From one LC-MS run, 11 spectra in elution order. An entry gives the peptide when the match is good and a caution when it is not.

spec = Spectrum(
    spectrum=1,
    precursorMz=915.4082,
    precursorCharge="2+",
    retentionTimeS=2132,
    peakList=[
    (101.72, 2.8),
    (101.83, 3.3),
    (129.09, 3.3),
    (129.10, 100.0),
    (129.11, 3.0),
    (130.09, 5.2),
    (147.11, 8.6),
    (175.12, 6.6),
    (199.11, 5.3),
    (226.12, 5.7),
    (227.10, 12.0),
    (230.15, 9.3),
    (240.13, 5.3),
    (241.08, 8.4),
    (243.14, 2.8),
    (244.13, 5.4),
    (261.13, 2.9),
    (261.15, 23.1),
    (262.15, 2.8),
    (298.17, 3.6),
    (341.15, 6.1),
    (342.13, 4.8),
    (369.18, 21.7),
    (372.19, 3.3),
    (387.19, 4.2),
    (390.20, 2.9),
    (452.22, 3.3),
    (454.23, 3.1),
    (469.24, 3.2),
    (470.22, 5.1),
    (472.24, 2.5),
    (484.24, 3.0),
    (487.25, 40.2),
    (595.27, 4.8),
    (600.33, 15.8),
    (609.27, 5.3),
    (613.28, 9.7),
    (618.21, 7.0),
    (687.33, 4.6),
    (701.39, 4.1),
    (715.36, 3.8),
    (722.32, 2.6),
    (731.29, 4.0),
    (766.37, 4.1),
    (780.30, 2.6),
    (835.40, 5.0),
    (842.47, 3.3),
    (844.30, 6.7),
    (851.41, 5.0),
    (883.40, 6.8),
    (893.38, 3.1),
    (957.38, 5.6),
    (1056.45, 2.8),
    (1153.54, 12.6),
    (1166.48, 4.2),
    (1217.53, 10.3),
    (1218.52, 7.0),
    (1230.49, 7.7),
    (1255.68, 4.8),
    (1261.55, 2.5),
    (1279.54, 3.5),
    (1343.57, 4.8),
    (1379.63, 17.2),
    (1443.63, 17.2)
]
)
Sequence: [Formyl]-ETKPEPM[Oxidation]EEDLPENK - 85%
Precursor error: -1.0 ppm; Intensity explained: 78%; Bonds covered: 9 of 14; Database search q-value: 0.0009
Peak annotations: 147.11 [y1] | 261.15 [y2] | 390.20 [y3] | 487.25 [y4] | 600.33 [y5] | 715.36 [y6] | 1217.53 [y10] | 609.27 [y10^2] | 1443.63 [y12] | 722.32 [y12^2] | 387.19 [b3] | 484.24 [b4] | 613.28 [b5] | 1230.49 [b10] | 1343.57 [b11] | 129.10 [y1-H2O] | 130.09 [y1-NH3] | 243.14 [y2-H2O] | 244.13 [y2-NH3] | 372.19 [y3-H2O] | 469.24 [y4-H2O] | 470.22 [y4-NH3] | 1153.54 [y10-CH4SO] | 1379.63 [y12-CH4SO] | 241.08 [b2-H2O] | 369.18 [b3-H2O] | 595.27 [b5-H2O] | 1166.48 [b10-CH4SO] | 883.40 [parent-CH4SO^2] | 199.11 [internal PE-CO] | 227.10 [internal PE] | 230.15 [internal TK] | 341.15 [internal PEN] | 454.23 [internal LPEN] | 618.21 [internal PM[Oxidation]EED] | 731.29 [internal PM[Oxidation]EEDL]

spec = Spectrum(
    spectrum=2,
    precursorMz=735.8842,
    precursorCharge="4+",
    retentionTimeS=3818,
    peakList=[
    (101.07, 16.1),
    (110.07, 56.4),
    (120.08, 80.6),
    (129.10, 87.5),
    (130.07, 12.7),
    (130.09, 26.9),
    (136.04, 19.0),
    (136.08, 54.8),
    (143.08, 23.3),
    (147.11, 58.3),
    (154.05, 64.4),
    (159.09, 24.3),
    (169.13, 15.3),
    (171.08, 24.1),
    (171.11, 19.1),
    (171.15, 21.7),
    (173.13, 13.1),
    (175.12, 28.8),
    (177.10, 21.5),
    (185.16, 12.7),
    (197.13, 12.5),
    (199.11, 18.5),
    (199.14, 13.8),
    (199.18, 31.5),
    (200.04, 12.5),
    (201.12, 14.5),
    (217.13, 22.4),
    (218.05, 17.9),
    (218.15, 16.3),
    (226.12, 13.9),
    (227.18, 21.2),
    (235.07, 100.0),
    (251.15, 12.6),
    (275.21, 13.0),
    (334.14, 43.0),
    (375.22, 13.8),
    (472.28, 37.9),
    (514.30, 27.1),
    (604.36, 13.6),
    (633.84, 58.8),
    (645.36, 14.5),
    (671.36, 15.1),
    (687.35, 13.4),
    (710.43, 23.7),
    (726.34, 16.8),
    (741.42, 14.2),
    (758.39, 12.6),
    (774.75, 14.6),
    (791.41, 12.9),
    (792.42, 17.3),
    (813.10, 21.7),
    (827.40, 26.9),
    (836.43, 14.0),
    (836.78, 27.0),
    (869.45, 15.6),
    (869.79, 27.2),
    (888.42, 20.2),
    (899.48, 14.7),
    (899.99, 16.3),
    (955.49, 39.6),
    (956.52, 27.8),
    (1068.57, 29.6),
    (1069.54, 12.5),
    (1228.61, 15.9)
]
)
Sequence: SM[Oxidation]VVADSVSHITQ[Deamidated]HLQHQALHSISVAK - 30% / SM[Oxidation]VVADSVSHITQHLQ[Deamidated]HQALHSISVAK - 25% / SM[Oxidation]VVADSVSHITQHLQHQ[Deamidated]ALHSISVAK - 25% / SM[Oxidation]VVADSVSHITQHLQHQALHSISVAK via the M+1 peak - 5%
Peak annotations for the leading candidate: 147.11 [y1] | 218.15 [y2] | 604.36 [y6] | 741.42 [y7] | 899.99 [y16^2] | 956.52 [y17^2] | 1068.57 [y19^2] | 774.75 [y21^3] | 813.10 [y22^3] | 836.78 [y23^3] | 869.79 [y24^3] | 235.07 [b2] | 334.14 [b3] | 129.10 [y1-H2O] | 130.09 [y1-NH3] | 201.12 [y2-NH3] | 171.08 [b2-CH4SO] | 101.07 [immonium Q] | 110.07 [immonium H]

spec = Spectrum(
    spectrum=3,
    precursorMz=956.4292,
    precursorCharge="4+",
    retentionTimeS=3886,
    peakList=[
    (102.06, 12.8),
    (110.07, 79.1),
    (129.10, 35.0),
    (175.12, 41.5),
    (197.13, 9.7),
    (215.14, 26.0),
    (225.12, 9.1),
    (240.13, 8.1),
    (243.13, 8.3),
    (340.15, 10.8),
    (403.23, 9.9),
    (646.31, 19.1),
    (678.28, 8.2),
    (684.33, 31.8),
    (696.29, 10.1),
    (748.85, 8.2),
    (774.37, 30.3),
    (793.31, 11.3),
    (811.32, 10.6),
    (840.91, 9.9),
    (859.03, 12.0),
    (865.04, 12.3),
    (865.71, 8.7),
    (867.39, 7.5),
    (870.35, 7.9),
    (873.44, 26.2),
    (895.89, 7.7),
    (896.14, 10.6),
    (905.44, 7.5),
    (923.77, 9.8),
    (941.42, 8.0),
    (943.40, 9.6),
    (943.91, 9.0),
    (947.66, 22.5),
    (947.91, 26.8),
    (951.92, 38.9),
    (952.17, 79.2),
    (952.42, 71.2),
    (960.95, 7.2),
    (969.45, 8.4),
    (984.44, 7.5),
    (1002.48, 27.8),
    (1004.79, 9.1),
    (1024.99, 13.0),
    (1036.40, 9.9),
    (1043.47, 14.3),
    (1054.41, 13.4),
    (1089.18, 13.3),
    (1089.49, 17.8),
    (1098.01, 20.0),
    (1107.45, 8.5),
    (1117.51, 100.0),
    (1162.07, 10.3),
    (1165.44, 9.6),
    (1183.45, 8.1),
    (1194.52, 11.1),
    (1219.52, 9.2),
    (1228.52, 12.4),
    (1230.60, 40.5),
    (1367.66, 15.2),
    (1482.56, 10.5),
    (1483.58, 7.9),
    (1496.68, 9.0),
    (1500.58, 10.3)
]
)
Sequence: ELN[Deamidated]SNHDGADETSEKEQQEAIEHIDEVQNEIDR - 70% / ELNSN[Deamidated]HDGADETSEKEQQEAIEHIDEVQNEIDR - 25%
The peaks do not settle the modification site.
Peak annotations for the leading candidate: 175.12 [y1] | 403.23 [y3] | 646.31 [y5] | 774.37 [y6] | 873.44 [y7] | 1002.48 [y8] | 1117.51 [y9] | 1230.60 [y10] | 1367.66 [y11] | 684.33 [y11^2] | 1496.68 [y12] | 748.85 [y12^2] | 840.91 [y14^2] | 905.44 [y15^2] | 969.45 [y16^2] | 1098.01 [y18^2] | 1162.07 [y19^2] | 923.77 [y23^3] | 1004.79 [y26^3] | 895.89 [y31^4] | 243.13 [b2] | 696.29 [b6] | 811.32 [b7] | 1054.41 [b10] | 1183.45 [b11] | 1500.58 [b14] | 943.40 [b17^2] | 1107.45 [b20^2] | 1228.52 [b22^2] | 865.04 [b23^3] | 960.95 [y16-NH3^2] | 1024.99 [y17-NH3^2] | 1089.49 [y18-NH3^2] | 225.12 [b2-H2O] | 340.15 [b3-H2O] | 678.28 [b6-H2O] | 793.31 [b7-H2O] | 1036.40 [b10-H2O] | 1165.44 [b11-H2O] | 1482.56 [b14-H2O] | 870.35 [b16-H2O^2] | 1219.52 [b22-H2O^2] | 102.06 [a1] | 215.14 [a2] | 951.92 [parent-H2O^4] | 952.17 [parent-NH3^4] | 110.07 [immonium H] | 896.14 [y31^4+i] | 952.42 [parent-NH3^4+i]

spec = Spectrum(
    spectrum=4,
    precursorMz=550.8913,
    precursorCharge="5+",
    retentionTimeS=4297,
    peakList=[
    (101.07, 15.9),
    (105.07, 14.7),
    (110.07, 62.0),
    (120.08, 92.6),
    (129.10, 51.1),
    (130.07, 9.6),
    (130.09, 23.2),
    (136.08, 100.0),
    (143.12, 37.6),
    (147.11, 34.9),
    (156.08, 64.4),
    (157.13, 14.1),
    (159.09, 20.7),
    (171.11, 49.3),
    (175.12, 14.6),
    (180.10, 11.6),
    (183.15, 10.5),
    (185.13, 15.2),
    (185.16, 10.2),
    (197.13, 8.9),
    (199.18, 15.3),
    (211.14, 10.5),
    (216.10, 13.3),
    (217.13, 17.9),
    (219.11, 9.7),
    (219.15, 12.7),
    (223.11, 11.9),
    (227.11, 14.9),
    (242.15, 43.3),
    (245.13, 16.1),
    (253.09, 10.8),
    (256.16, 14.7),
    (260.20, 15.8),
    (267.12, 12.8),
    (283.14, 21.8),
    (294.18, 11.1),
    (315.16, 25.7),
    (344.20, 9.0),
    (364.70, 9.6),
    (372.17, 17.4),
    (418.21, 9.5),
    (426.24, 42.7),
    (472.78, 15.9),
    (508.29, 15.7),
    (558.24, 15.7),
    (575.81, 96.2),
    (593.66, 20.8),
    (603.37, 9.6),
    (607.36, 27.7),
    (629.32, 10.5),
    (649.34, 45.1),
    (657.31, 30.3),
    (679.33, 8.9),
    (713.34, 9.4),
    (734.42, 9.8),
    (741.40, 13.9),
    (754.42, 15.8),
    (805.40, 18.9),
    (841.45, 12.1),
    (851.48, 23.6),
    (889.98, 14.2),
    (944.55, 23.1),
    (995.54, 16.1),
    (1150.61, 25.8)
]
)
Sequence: YAHWVVSQPPDM[Oxidation]HLKPLMTELLK via the M+1 peak - 90%
Intensity explained: 34%; Bonds covered: 9 of 22; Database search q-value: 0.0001
Peak annotations: 147.11 [y1] | 260.20 [y2] | 603.37 [y5] | 944.55 [y8] | 472.78 [y8^2] | 841.45 [y14^2] | 889.98 [y15^2] | 593.66 [y15^3] | 372.17 [b3] | 558.24 [b4] | 657.31 [b5] | 129.10 [y1-H2O] | 130.09 [y1-NH3] | 629.32 [a5] | 315.16 [internal VSQ] | 101.07 [immonium Q] | 110.07 [immonium H] | 136.08 [immonium Y] | 159.09 [immonium W]

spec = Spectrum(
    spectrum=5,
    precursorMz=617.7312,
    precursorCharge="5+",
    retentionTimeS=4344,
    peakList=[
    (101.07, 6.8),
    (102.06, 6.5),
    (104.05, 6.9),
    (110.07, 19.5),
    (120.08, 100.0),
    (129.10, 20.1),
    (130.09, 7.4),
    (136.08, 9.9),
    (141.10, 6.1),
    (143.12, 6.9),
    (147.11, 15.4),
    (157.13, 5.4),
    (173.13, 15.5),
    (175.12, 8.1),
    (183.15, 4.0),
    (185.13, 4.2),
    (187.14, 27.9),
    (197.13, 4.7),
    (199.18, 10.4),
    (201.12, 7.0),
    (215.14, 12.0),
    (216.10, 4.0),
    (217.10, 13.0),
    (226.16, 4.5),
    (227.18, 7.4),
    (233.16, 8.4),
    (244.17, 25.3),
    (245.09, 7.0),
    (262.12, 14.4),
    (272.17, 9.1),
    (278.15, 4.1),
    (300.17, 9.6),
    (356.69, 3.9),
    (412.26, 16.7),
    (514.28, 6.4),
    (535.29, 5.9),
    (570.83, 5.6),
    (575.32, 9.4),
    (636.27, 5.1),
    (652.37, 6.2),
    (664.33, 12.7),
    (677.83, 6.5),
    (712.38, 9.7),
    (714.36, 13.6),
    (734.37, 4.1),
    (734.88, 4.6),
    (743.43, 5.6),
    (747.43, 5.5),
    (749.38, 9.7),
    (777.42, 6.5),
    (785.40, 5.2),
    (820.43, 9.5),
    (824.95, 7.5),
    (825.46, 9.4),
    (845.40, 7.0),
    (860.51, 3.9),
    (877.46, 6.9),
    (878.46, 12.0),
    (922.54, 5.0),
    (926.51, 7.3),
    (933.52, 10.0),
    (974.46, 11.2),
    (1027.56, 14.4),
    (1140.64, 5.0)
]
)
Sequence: FNTLAELVHHHSTVADGLITTLHYPAPK via the M+2 peak - 90%
Intensity explained: 64%; Bonds covered: 10 of 27; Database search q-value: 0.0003
Peak annotations: 147.11 [y1] | 244.17 [y2] | 412.26 [y4] | 575.32 [y5] | 712.38 [y6] | 356.69 [y6^2] | 825.46 [y7] | 926.51 [y8] | 1027.56 [y9] | 514.28 [y9^2] | 1140.64 [y10] | 570.83 [y10^2] | 262.12 [b2] | 129.10 [y1-H2O] | 130.09 [y1-NH3] | 226.16 [y2-H2O] | 245.09 [b2-NH3] | 785.40 [b14-NH3^2] | 157.13 [internal LA-CO] | 173.13 [internal TV-CO] | 185.13 [internal LA] | 187.14 [internal TL-CO] | 197.13 [internal TL-H2O] | 199.18 [internal LI-CO] | 201.12 [internal TV] | 215.14 [internal TL] | 216.10 [internal NT] | 227.18 [internal LI] | 102.06 [immonium E] | 110.07 [immonium H] | 120.08 [immonium F] | 136.08 [immonium Y]

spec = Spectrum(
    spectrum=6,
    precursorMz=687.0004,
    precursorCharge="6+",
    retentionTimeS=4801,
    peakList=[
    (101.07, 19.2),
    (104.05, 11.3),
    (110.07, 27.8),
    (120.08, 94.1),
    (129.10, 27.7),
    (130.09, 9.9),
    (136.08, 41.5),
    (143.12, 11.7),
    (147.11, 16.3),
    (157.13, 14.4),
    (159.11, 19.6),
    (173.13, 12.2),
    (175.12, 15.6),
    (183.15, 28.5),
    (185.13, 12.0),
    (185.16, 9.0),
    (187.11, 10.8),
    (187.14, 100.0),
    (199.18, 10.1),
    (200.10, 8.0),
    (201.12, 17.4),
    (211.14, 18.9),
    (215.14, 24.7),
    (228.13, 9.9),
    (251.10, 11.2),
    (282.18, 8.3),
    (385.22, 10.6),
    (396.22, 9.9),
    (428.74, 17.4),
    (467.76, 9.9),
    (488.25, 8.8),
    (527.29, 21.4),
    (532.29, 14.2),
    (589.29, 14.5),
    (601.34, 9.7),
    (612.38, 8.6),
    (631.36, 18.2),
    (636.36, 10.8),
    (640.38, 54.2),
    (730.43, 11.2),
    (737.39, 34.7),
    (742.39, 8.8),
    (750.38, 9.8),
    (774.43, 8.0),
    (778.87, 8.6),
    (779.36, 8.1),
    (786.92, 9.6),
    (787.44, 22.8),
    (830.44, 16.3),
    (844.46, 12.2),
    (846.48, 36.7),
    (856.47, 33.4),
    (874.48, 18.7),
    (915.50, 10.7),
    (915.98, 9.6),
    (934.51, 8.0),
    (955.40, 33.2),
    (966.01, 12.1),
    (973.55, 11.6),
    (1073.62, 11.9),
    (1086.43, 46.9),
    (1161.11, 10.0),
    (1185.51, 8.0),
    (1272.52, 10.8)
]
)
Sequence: KHQVLEQALADYAQTIHQLAASSQDM[Oxidation]IDHEHPESTR via the M+3 peak - 20% / KHQVLEQALADYAQ[Deamidated]TIHQLAASSQDM[Oxidation]IDHEHPESTR via the M+2 peak - 5% / KHQVLEQALADYAQTIHQ[Deamidated]LAASSQDM[Oxidation]IDHEHPESTR via the M+2 peak - 5% / KHQVLEQALADYAQTIHQLAASSQ[Deamidated]DM[Oxidation]IDHEHPESTR via the M+2 peak - 5%
The extra dalton could be deamidation or an isotope peak.
Peak annotations for the leading candidate: 175.12 [y1] | 589.29 [y5] | 934.51 [b8] | 467.76 [b8^2] | 955.40 [y17-NH3^2] | 101.07 [immonium Q] | 104.05 [immonium M] | 110.07 [immonium H] | 136.08 [immonium Y]

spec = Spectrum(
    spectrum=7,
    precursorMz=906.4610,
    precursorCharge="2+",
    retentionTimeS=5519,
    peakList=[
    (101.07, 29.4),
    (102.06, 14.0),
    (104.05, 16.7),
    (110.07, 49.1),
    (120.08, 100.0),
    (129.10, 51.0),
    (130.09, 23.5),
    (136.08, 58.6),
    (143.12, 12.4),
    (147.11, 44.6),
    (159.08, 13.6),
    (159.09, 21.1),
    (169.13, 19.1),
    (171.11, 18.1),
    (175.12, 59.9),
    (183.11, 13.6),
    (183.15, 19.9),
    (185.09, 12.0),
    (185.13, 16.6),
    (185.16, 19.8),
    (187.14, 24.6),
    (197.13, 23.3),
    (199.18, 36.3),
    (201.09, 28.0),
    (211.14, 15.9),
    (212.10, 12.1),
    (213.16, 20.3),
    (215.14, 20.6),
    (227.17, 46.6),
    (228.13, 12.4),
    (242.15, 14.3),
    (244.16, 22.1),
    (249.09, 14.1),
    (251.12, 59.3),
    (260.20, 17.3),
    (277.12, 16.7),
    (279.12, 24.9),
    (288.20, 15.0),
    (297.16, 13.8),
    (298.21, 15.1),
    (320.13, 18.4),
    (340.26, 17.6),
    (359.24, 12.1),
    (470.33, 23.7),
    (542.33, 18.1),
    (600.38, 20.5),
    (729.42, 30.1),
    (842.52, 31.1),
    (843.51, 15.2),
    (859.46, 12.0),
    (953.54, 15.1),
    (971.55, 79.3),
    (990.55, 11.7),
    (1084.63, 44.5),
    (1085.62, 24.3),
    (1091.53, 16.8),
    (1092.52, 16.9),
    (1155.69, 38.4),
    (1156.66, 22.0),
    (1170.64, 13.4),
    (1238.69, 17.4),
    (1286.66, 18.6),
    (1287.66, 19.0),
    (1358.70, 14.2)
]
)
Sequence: MFETM[Oxidation]AIEIEQLLAR via the M+1 peak - 99%
Intensity explained: 38%; Bonds covered: 9 of 14; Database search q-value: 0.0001
Peak annotations: 175.12 [y1] | 359.24 [y3] | 600.38 [y5] | 729.42 [y6] | 842.52 [y7] | 971.55 [y8] | 1084.63 [y9] | 1155.69 [y10] | 279.12 [b2] | 953.54 [y8-H2O] | 251.12 [a2] | 298.21 [internal LLA] | 320.13 [internal TM[Oxidation]A] | 101.07 [immonium Q] | 102.06 [immonium E] | 104.05 [immonium M] | 120.08 [immonium F]

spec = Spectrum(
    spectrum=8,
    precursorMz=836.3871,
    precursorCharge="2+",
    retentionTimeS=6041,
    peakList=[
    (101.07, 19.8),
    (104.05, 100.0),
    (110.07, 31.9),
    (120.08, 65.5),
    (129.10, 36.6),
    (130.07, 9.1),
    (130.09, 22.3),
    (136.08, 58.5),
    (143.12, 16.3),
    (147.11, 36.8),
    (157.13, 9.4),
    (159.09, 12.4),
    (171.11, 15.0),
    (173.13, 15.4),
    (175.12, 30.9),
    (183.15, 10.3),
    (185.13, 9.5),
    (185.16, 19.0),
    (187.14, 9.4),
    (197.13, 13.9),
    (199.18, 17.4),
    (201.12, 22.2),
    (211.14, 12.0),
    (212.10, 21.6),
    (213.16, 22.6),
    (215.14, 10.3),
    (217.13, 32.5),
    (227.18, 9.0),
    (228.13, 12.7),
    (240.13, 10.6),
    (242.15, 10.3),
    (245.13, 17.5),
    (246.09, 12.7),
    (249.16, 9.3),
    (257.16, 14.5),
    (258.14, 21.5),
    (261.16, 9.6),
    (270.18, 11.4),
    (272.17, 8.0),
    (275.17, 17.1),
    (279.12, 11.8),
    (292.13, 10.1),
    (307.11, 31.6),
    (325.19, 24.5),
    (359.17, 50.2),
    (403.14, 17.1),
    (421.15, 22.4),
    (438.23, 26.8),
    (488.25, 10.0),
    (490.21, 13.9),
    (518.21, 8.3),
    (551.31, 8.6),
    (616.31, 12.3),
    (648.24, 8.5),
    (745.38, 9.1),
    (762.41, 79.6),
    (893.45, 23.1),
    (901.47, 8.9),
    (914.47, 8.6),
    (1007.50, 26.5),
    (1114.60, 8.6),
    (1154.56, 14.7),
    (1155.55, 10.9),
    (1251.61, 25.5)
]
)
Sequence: [Formyl]-FMNPFNMPNLYQK - 85%
Precursor error: +0.7 ppm; Intensity explained: 70%; Bonds covered: 10 of 12; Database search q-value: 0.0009
Peak annotations: 147.11 [y1] | 275.17 [y2] | 438.23 [y3] | 551.31 [y4] | 762.41 [y6] | 893.45 [y7] | 1007.50 [y8] | 1154.56 [y9] | 1251.61 [y10] | 307.11 [b2] | 421.15 [b3] | 518.21 [b4] | 129.10 [y1-H2O] | 130.09 [y1-NH3] | 257.16 [y2-H2O] | 258.14 [y2-NH3] | 745.38 [y6-NH3] | 403.14 [b3-H2O] | 648.24 [b5-NH3] | 279.12 [a2] | 490.21 [a4] | 212.10 [internal NP] | 217.13 [internal PF-CO] | 228.13 [internal NL] | 245.13 [internal PF] | 246.09 [internal MN] | 292.13 [internal YQ] | 325.19 [internal PNL] | 359.17 [internal NPF] | 488.25 [internal PNLY] | 616.31 [internal PNLYQ] | 101.07 [immonium Q] | 104.05 [immonium M] | 120.08 [immonium F] | 136.08 [immonium Y]

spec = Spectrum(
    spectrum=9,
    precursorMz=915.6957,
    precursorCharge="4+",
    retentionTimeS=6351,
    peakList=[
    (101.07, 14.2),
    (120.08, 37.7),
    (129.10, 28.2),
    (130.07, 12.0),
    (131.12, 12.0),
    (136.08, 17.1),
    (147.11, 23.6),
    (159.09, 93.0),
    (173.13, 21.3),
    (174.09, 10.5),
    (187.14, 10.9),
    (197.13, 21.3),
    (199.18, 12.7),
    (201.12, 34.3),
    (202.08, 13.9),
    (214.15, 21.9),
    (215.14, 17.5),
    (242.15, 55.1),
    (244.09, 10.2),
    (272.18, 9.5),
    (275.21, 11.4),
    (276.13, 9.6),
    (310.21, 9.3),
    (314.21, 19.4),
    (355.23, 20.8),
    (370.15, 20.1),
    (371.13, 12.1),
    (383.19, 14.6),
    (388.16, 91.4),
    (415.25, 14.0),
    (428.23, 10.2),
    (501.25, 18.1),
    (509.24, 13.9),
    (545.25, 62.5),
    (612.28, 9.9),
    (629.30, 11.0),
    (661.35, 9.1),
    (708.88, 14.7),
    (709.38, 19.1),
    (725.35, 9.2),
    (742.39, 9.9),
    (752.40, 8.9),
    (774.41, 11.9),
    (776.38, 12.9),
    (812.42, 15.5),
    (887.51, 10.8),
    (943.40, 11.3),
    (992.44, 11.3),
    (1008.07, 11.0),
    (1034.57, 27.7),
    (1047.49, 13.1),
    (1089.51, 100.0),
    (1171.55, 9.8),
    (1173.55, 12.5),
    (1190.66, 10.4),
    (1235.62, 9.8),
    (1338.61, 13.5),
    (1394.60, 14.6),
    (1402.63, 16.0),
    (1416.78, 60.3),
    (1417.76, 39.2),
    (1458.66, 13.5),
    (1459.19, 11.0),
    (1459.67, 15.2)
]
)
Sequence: NSWIQIIQDTINTLNRDEDEGIPSENEEEKK via the M+2 peak - 45% / NSWIQIIQDTIN[Deamidated]TLNRDEDEGIPSENEEEKK via the M+1 peak - 20% / NSWIQIIQDTINTLN[Deamidated]RDEDEGIPSENEEEKK via the M+1 peak - 15% / NSWIQIIQ[Deamidated]DTINTLNRDEDEGIPSENEEEKK via the M+1 peak - 5%
The extra dalton could be deamidation or an isotope peak.
Peak annotations for the leading candidate: 147.11 [y1] | 275.21 [y2] | 776.38 [y6] | 992.44 [y8] | 1089.51 [y9] | 545.25 [y9^2] | 1173.55 [y20^2] | 202.08 [b2] | 388.16 [b3] | 501.25 [b4] | 629.30 [b5] | 742.39 [b6] | 129.10 [y1-H2O] | 370.15 [b3-H2O] | 371.13 [b3-NH3] | 612.28 [b5-NH3] | 725.35 [b6-NH3] | 174.09 [a2] | 355.23 [internal IQI] | 428.23 [internal WIQ] | 101.07 [immonium Q] | 159.09 [immonium W]

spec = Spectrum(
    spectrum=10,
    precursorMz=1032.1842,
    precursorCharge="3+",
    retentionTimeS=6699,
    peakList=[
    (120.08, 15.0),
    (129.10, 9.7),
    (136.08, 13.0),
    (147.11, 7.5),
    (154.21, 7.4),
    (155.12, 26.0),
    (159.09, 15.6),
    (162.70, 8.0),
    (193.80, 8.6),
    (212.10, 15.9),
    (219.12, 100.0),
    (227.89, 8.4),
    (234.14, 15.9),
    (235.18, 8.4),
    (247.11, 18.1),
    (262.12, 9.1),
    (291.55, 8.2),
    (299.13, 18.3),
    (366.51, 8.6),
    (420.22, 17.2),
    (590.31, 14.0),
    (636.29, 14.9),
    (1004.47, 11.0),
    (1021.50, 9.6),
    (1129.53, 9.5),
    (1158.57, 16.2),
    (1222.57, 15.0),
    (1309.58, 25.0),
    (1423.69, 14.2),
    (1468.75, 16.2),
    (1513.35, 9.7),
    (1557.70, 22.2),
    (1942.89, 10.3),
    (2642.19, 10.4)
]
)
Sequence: M[Oxidation]VPNSSFTSLSSAAIDHQIEVLLSEWSK via the M+2 peak - 60%
Peak annotations: 147.11 [y1] | 234.14 [y2] | 420.22 [y3] | 636.29 [y5] | 1468.75 [y12] | 1423.69 [y26^2] | 247.11 [b2] | 129.10 [y1-H2O] | 219.12 [a2] | 212.10 [internal PN] | 299.13 [internal PNS] | 120.08 [immonium F] | 159.09 [immonium W]

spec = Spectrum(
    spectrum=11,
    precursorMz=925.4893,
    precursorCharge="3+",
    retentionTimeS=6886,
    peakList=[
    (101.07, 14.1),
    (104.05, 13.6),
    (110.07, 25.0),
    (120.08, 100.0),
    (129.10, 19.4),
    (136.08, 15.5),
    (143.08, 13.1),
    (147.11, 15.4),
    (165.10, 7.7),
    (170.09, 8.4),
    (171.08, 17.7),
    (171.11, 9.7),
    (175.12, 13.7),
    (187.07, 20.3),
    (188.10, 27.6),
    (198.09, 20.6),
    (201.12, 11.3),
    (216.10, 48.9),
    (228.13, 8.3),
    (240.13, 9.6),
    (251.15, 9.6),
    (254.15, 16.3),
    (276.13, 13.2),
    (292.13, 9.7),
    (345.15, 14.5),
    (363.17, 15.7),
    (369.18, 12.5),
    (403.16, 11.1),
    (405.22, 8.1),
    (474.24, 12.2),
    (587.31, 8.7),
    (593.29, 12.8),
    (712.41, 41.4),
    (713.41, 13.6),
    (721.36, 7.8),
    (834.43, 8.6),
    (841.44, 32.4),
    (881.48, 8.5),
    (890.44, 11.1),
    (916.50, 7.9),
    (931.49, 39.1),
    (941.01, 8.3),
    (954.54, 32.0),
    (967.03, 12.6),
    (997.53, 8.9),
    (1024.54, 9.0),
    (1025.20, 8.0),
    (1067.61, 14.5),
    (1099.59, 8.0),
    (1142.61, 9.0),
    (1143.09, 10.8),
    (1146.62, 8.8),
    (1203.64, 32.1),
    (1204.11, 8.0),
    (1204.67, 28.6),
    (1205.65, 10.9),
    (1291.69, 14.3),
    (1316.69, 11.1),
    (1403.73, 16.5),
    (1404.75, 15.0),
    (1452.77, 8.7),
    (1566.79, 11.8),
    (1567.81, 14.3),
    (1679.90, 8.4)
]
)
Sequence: NTFQSGFLSILYSIGSKPLQIW[Dioxidation]DK - 85%
Precursor error: +4.8 ppm; Intensity explained: 45%; Bonds covered: 13 of 23; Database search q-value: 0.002
Peak annotations: 147.11 [y1] | 593.29 [y4] | 721.36 [y5] | 834.43 [y6] | 931.49 [y7] | 1146.62 [y9] | 1203.64 [y10] | 1403.73 [y12] | 1566.79 [y13] | 1679.90 [y14] | 1142.61 [y20^2] | 216.10 [b2] | 363.17 [b3] | 129.10 [y1-H2O] | 198.09 [b2-H2O] | 345.15 [b3-H2O] | 188.10 [a2] | 292.13 [internal SGF] | 101.07 [immonium Q] | 120.08 [immonium F] | 136.08 [immonium Y] | 1567.81 [y13+i]

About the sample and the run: Taxonomy: Homo sapiens. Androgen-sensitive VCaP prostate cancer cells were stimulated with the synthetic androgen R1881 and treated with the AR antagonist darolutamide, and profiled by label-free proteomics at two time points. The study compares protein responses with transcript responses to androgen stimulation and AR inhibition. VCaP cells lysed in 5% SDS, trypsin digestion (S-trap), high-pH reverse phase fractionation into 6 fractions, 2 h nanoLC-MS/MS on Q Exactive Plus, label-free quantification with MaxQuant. Sample conditions: strain: VCaP; material: prostate cancer cell line. Digestion enzyme: trypsin. Acquisition details: instrument Q Exactive Plus, fragmentation HCD.